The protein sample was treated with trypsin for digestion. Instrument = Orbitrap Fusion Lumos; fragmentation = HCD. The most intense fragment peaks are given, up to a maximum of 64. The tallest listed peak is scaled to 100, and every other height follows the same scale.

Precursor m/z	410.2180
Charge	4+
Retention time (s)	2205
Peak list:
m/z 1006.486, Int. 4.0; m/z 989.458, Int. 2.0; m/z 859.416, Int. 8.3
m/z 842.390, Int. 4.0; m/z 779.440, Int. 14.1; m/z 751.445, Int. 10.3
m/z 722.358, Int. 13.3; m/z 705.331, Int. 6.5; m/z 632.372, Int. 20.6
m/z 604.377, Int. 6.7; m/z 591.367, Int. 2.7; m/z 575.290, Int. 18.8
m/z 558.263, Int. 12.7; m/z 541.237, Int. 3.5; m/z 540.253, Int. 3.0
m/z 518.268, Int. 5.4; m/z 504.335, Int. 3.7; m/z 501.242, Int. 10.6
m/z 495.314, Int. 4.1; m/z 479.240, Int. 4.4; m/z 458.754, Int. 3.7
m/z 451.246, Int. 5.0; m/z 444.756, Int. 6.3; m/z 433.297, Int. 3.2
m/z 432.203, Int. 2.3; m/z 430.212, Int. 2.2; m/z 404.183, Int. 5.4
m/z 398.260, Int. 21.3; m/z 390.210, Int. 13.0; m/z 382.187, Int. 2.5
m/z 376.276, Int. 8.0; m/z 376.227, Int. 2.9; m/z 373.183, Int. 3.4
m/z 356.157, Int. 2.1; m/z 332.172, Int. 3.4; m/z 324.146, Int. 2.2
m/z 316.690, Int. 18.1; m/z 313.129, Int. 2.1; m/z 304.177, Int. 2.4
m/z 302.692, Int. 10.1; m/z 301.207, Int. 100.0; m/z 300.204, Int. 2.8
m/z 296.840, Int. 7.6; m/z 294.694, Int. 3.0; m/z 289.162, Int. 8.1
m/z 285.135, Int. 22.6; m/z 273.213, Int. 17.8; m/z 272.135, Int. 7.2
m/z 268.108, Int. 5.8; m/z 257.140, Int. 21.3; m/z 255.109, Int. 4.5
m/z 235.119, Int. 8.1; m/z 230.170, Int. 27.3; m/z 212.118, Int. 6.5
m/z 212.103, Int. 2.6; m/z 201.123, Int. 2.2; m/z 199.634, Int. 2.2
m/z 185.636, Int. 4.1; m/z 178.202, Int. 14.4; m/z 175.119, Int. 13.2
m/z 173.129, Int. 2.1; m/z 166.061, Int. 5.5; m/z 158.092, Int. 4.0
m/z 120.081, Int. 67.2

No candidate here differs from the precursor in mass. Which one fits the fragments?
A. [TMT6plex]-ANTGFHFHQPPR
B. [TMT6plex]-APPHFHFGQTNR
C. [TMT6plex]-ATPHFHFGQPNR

Option B. The number of matched b and y ions is 3 for A, 16 for B and 3 for C.

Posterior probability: 0.99
Fragment matches:
120.081 immonium F
158.092 y1-NH3
175.119 y1
230.170 whole tag
235.119 int(PH)
257.140 int(HF-CO)
272.135 y2-NH3
273.213 a1
285.135 int(HF)
289.162 y2
301.207 b1
316.690 b4 2+
332.172 int(PPH)
373.183 y3-NH3
382.187 int(PHF)
390.210 y3
398.260 b2
430.212 y7 2+
432.203 int(FHF)
458.754 b6 2+
479.240 int(PPHF)
495.314 b3
501.242 y4-NH3
518.268 y4
558.263 y5-NH3
575.290 y5
604.377 a4
632.372 b4
705.331 y6-NH3
722.358 y6
751.445 a5
779.440 b5
842.390 y7-NH3
859.416 y7
989.458 y8-NH3
1006.486 y8